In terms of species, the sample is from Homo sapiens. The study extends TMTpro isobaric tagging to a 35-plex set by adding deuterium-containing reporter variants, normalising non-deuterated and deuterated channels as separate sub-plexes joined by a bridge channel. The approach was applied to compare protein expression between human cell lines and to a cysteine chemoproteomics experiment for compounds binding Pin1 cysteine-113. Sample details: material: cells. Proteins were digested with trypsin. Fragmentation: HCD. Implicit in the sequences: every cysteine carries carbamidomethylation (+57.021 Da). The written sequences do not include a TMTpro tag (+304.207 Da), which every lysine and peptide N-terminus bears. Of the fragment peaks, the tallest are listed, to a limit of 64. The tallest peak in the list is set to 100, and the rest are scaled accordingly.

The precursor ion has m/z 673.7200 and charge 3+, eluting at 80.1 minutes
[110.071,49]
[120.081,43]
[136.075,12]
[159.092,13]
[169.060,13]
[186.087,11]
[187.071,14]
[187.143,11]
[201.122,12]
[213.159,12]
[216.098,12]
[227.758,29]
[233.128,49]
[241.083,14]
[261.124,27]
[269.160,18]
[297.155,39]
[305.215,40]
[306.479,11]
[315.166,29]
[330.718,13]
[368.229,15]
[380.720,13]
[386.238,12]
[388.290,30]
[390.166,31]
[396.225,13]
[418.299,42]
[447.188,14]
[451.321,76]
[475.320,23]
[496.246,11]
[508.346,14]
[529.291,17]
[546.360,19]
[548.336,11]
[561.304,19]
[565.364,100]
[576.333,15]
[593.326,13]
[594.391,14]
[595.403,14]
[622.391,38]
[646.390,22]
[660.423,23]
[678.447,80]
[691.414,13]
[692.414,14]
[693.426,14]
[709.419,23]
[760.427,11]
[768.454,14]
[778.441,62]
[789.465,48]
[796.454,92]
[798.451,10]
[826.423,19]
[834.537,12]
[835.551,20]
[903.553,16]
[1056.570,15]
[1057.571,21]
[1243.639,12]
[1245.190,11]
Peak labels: imm(F) = 120.081, imm(Y) = 136.075, int(EG-H2O) = 169.060, int(EG) = 187.071, int(VL) = 213.159, int(PY-CO) = 233.128, int(PY) = 261.124, intact tag = 305.215, int(PYE) = 390.166, b1 = 418.299, int(PYEG) = 447.188, y1 = 451.321, b2 = 475.320, y2-NH3 = 548.336, y2 = 565.364, a3 = 594.391, b3 = 622.391, y3 = 678.447, b4-H2O = 691.414, b4 = 709.419, a5 = 768.454, b5-H2O = 778.441, b5 = 796.454, y5 = 834.537, b7 = 1056.570
Putative IDs: {"LGFSSPYEGVLNK": 0.99}
Modified residues: only the fixed ones; Elemental formula: C81[13C]14H149N17[15N]4O26; Calculated monoisotopic mass: 2018.1334 Da; Matched intensity: 55%; Bonds covered: 10 of 12; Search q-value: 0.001; Species: Homo sapiens; Measured neutral mass: 2018.138 Da; Order not fixed by the main ion series: P6-Y7, G9-V10